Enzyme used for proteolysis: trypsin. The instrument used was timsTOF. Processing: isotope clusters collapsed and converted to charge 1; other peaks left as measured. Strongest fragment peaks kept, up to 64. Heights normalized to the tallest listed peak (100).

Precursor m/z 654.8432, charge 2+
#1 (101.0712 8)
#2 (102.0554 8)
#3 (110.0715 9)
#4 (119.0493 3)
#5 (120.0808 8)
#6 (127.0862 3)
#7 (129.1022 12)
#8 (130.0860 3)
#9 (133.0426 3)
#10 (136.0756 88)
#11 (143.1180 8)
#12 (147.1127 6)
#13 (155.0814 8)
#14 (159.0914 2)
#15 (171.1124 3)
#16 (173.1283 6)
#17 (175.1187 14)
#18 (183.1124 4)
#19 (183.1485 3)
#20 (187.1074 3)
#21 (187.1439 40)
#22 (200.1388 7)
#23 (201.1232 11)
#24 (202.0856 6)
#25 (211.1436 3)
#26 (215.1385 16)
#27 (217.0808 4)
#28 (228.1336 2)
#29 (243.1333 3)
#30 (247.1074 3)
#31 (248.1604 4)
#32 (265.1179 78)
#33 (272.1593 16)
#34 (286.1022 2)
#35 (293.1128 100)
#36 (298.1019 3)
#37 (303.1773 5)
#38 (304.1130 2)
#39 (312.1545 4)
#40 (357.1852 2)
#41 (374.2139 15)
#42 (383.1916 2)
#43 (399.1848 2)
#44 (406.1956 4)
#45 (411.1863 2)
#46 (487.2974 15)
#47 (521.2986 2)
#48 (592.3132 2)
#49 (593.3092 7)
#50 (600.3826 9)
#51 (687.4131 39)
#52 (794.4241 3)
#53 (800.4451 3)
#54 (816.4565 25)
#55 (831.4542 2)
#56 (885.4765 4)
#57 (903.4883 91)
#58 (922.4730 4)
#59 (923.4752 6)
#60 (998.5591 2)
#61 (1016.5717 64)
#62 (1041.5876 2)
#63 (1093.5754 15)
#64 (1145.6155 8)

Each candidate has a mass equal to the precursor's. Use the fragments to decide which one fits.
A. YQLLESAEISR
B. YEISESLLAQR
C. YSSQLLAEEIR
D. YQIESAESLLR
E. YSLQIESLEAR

B (YEISESLLAQR).

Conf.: 99%
Ion assignments: imm. Q at 101.0712 | imm. E at 102.0554 | imm. Y at 136.0756 | IS-CO internal at 173.1283 | y1 at 175.1187 | IS-H2O internal at 183.1124 | IS internal at 201.1232 | EI-CO internal at 215.1385 | SE internal at 217.0808 | EI internal at 243.1333 | a2 at 265.1179 | SES-H2O internal at 286.1022 | b2 at 293.1128 | y2 at 303.1773 | SES internal at 304.1130 | y3-NH3 at 357.1852 | y3 at 374.2139 | b3 at 406.1956 | y4 at 487.2974 | y5 at 600.3826 | y6 at 687.4131 | y7 at 816.4565 | y8-H2O at 885.4765 | y8 at 903.4883 | y9-H2O at 998.5591 | y9 at 1016.5717 | y10 at 1145.6155